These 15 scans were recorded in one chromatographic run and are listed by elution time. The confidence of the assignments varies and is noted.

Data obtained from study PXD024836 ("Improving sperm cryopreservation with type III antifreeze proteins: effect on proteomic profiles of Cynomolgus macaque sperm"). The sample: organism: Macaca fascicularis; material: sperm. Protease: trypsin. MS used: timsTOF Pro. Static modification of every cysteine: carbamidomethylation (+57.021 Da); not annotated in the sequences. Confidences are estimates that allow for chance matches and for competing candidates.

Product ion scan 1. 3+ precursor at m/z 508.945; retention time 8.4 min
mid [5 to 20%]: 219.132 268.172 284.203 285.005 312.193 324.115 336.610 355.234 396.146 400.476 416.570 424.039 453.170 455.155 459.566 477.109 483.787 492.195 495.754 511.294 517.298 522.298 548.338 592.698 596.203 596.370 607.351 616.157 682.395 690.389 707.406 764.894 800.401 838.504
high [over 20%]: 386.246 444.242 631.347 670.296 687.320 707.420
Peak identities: y4 = 444.242, y6 +QD = 687.320, y7 +L = 800.401, b4 = 511.294, b7 +ITL = 838.504, b8^2 +Q = 483.787, y6-NH3 = 670.296, b2-NH3 = 268.172, b5-NH3 = 607.351, b6-H2O = 707.420, a3 = 386.246
Assignment: KREPITLQDPEAK
Posterior probability: 90%
Calculated monoisotopic mass: 1523.8308 Da
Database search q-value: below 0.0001
Measured neutral mass: 1523.813 Da

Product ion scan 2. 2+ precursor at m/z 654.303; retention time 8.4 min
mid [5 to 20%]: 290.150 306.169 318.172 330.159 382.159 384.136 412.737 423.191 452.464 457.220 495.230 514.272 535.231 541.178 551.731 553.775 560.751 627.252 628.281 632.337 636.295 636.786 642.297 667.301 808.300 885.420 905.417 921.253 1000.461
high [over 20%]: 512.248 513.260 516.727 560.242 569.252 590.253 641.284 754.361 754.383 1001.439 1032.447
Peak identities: y3 +GNK = 318.172, y5 +HG = 512.248, y6 +E = 641.284, y7 +L = 754.383, y8 +M = 885.420, y9 +D = 1000.461, y10^2 +H = 569.252, b4 = 423.191, y5-NH3 = 495.230, y10-H2O^2 = 560.242, y10-NH3^2 = 560.751
Assignment: GIHDMLEHGGNK
Posterior probability: 99%
Calculated monoisotopic mass: 1306.6088 Da
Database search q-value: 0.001
Measured neutral mass: 1306.591 Da

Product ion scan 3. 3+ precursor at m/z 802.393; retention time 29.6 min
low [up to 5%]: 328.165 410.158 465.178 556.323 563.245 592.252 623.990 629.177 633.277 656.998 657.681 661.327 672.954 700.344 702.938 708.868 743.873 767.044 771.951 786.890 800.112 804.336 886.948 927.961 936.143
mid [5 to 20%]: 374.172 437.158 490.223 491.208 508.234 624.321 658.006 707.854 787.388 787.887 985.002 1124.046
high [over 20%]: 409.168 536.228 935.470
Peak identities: y12^2 = 707.854, y14^2 +SA = 786.890, y16^2 +SL = 886.948, y17^2 +P = 935.470, y18^2 +V = 985.002, y20^2 +DY = 1124.046, b4 = 437.158, b5 +V = 536.228, b6 +P = 633.277, y4-NH3 = 563.245, a4 = 409.168, a5 = 508.234
Assignment: ASDYVPSLSAPQRPPGTTQNYR
Posterior probability: 90%
Calculated monoisotopic mass: 2404.1771 Da
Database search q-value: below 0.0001
Measured neutral mass: 2404.157 Da

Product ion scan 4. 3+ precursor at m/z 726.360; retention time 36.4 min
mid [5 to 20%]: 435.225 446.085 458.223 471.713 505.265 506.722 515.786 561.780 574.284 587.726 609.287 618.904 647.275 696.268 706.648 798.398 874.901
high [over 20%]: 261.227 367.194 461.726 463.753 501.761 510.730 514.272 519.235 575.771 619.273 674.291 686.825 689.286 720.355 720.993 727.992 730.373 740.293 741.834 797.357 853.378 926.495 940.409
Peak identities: y7 = 730.373, y9 +PV = 926.495, y9^2 = 463.753, y10^2 +T = 514.272, b7 = 740.293, b8 +I = 853.378, b9 +S = 940.409, b10^2 +P = 519.235, b11^2 +L = 575.771, y10-H2O^2 = 505.265, precursor-H2O^3 = 720.355
Assignment: MGSHEPTISPLTPVSVSPANR
Posterior probability: 90%
Calculated monoisotopic mass: 2176.0947 Da
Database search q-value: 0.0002
Measured neutral mass: 2176.058 Da

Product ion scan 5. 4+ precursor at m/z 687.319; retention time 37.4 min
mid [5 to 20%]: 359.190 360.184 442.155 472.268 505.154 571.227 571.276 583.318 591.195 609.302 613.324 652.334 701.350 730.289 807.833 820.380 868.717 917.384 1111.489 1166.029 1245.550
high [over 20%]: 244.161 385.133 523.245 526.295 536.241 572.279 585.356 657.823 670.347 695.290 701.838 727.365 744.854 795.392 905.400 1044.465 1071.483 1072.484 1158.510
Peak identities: y2 +PK = 244.161, y3 +D = 359.190, y4 +L = 472.268, y5 +L = 585.356, y11^2 = 609.302, y12^2 +P = 657.823, y14^2 +SS = 744.854, b7 = 571.276, b8 +V = 670.347, b9 +G = 727.365, b13 = 1111.489, y10-NH3^2 = 572.279, b8-H2O = 652.334, internal SSGK = 360.184, internal PDGD = 385.133, internal PGVGPD = 523.245
Assignment: GSSGKPGVGPDGDFSSPGSGHYMLLDPK
Posterior probability: 90%
Calculated monoisotopic mass: 2745.2704 Da
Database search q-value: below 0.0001
Measured neutral mass: 2745.247 Da

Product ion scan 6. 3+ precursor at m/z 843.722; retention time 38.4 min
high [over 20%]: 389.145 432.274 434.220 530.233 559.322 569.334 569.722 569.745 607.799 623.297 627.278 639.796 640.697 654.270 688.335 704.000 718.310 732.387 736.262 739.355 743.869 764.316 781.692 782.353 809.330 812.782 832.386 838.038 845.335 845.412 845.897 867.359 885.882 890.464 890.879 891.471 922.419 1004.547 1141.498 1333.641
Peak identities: y4 = 432.274, y5 +H = 569.334, y6 +Y = 732.387, y8 +SA = 890.464, y11^2 +CDL = 639.796, b7 = 809.330, b8 +I = 922.419, b10^2 +SE = 569.745, b20^2 = 1141.498, b6-H2O = 654.270, b16-NH3^2 = 890.879, precursor-NH3^3 = 838.038, internal ICD = 389.145
Assignment: ADFSHNHISEICDLSAYHALTK
Posterior probability: 90%
Calculated monoisotopic mass: 2528.1754 Da
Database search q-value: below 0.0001
Measured neutral mass: 2528.144 Da

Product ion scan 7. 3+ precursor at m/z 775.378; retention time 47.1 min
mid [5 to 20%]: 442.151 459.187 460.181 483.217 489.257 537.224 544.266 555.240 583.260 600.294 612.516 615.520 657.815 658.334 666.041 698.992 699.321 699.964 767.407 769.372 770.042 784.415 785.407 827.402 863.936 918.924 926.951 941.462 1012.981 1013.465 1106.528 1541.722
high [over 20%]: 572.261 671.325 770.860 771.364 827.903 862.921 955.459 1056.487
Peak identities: y8 = 941.462, y11^2 +MEI = 657.815, y13^2 +PE = 770.860, y14^2 +L = 827.402, y15^2 +A = 862.921, y16^2 +Q = 926.951, y17^2 +G = 955.459, y18^2 +D = 1012.981, y19^2 +S = 1056.487, b6 = 600.294, b7 +A = 671.325, b8 +L = 784.415, b6-NH3 = 583.260, precursor-H2O^3 = 769.372, y13^2 iso1 = 771.364
Assignment: LVSDGQALPEMEIHLQTDAEK
Posterior probability: 90%
Calculated monoisotopic mass: 2323.1366 Da
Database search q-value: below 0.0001
Measured neutral mass: 2323.112 Da

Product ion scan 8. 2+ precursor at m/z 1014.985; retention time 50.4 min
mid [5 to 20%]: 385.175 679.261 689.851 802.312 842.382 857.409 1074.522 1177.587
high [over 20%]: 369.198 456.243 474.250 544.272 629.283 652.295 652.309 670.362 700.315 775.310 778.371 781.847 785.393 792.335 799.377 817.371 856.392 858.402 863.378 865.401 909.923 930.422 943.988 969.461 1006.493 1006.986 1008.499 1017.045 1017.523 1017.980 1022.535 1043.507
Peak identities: y5 = 652.309, y6 +F = 799.377, y7 +G = 856.392, y14^2 = 778.371, y16^2 +SS = 865.401, b5 = 474.250, b7 +PV = 670.362, b8 +D = 785.393, b11 +TTS = 1074.522, b5-H2O = 456.243, b10-H2O = 969.461, precursor-NH3^2 = 1006.493, precursor-NH3^2 iso1 = 1006.986
Assignment: VISSSPVDTTSVGFCPTFK
Posterior probability: 90%
Calculated monoisotopic mass: 2027.9874 Da
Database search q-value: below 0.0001
Measured neutral mass: 2027.955 Da

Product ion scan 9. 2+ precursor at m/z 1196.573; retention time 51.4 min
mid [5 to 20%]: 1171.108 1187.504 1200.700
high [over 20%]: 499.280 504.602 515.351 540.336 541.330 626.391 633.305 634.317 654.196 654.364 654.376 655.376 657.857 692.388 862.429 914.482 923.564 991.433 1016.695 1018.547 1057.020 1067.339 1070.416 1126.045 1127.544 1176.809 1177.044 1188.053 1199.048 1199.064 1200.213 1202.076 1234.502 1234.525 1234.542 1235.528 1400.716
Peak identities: y5 = 633.305, y10 = 1234.542, y16^2 = 991.433, b5 = 540.336, b6 +N = 654.376, b8 +PY = 914.482, b12 = 1400.716, precursor-NH3^2 = 1188.053
Assignment: AIILENPYMLNQEETTEQQK
Posterior probability: 90%
Calculated monoisotopic mass: 2391.1628 Da
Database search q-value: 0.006
Measured neutral mass: 2391.131 Da

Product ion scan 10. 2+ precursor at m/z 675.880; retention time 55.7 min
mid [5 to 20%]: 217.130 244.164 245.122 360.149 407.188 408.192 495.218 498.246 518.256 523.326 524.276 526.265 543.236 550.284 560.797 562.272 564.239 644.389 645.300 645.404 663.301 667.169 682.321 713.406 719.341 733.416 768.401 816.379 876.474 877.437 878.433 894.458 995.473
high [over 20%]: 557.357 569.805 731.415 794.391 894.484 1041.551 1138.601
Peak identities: y2 +PK = 244.164, y5 +VLT = 557.357, y6 +S = 644.389, y7 +S = 731.415, y8 +Y = 894.484, y9 +F = 1041.551, y10 +P = 1138.601, y10^2 = 569.805, y7-H2O = 713.406, y8-H2O = 876.474, y10-H2O^2 = 560.797, internal PFYS = 495.218
Assignment: VLPFYSSVLTPK
Posterior probability: 99%
Calculated monoisotopic mass: 1349.7595 Da
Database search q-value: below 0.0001
Measured neutral mass: 1349.745 Da

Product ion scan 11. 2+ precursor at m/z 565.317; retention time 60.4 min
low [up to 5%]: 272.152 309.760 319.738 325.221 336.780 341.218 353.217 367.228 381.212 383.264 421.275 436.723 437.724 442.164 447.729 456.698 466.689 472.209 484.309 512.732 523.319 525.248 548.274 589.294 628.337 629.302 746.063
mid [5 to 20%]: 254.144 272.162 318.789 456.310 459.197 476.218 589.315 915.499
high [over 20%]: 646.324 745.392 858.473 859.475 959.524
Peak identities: y3 +WDR = 476.218, y4 +L = 589.294, y5 +G = 646.324, y6 +V = 745.392, y7 +L = 858.473, y8 +T = 959.524, b3 +GLT = 272.162, b5 +LV = 484.309, y3-NH3 = 459.197, y5-NH3 = 629.302, b3-H2O = 254.144, b4-H2O = 367.228, b6-H2O = 523.319, a5 = 456.310, internal LVGL = 383.264, y7 iso1 = 859.475
Assignment: GLTLVGLWDR
Posterior probability: 99%
Calculated monoisotopic mass: 1128.6291 Da
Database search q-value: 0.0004
Measured neutral mass: 1128.619 Da

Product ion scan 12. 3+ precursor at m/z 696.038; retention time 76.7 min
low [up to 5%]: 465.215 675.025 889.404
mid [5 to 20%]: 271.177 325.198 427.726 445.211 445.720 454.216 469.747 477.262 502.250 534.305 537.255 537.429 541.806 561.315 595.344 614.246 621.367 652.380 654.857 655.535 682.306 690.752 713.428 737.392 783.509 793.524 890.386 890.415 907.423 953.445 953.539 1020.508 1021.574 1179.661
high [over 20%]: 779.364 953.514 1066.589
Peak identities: y6 = 682.306, y7 +P = 779.364, y8 +Q = 907.423, y8^2 = 454.216, y9 +L = 1020.508, b6 = 595.344, b7 +G = 652.380, b10 +PFG = 953.514, b10^2 = 477.262, b11 +L = 1066.589, b12 +L = 1179.661, y8-H2O = 889.404, y8-NH3 = 890.415, y8-H2O^2 = 445.211, y9-NH3^2 = 502.250, y14-H2O^2 = 737.392
Assignment: KGPNVVGPFGLLQPFADAMK
Posterior probability: 90%
Calculated monoisotopic mass: 2085.1081 Da
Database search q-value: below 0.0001
Measured neutral mass: 2085.092 Da

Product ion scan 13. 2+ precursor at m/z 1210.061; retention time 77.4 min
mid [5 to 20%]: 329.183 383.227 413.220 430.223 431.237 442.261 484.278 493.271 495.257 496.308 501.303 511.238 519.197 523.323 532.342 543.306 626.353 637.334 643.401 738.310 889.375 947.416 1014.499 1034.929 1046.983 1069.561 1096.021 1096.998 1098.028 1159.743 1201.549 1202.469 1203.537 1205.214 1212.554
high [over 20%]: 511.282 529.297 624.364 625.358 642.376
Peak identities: y5 = 637.334, y16^2 = 889.375, b3 +QTV = 329.183, b4 +T = 430.223, b5 +V = 529.297, b6 +L = 642.376, b5-H2O = 511.282, b6-H2O = 624.364, b6-NH3 = 625.358, precursor-NH3^2 = 1201.549, internal PGGCF = 519.197
Assignment: QTVTVLPGGCFFASDDSFAMIR
Posterior probability: 60%
Measured neutral mass: 2418.107 Da

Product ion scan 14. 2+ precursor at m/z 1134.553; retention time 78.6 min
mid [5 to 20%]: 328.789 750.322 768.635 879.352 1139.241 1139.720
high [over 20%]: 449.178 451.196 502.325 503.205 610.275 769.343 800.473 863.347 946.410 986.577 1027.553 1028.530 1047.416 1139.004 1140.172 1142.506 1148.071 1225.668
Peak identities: y4 = 502.325, y9 = 1027.553, y11 +VV = 1225.668, b10 = 1142.506, b7-NH3 = 750.322
Assignment: FNADYGVFEVVNDAPQLLEK
Posterior probability: 60%
Measured neutral mass: 2267.091 Da

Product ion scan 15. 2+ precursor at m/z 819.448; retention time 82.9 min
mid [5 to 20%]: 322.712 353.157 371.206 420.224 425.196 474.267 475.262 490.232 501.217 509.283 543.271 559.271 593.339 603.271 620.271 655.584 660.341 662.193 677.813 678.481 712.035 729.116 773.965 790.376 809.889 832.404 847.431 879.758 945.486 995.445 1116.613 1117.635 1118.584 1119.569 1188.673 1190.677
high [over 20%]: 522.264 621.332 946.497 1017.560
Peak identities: y9 = 1017.560, y9^2 = 509.283, b5 = 522.264, b6 +V = 621.332
Assignment: GFFVAVPVAVTFLDR
Posterior probability: 60%
Measured neutral mass: 1636.881 Da